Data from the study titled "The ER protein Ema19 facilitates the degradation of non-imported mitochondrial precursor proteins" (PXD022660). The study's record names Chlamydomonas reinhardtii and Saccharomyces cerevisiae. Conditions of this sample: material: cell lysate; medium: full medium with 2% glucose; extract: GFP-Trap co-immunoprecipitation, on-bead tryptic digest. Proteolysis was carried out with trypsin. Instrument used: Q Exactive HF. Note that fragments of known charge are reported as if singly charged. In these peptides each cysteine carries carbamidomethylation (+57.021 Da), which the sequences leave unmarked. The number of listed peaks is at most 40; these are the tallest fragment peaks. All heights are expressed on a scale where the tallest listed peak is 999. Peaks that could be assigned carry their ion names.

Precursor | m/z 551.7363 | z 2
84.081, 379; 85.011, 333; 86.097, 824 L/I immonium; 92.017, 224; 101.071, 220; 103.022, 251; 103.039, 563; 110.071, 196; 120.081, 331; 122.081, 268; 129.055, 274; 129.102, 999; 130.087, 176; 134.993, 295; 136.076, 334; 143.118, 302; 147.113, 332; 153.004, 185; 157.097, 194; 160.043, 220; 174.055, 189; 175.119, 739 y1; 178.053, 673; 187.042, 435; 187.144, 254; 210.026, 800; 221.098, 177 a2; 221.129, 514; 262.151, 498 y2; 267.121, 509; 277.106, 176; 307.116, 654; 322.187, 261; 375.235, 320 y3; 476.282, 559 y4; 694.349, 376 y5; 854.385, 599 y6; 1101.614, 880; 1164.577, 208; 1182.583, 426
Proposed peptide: M(+15.99)TCW(+31.99)TLSR
Confidence: 0.90
Formula: C44H71N13O16S2; Share of listed intensity explained: 25%; Residues the ladder does not order: M1-T2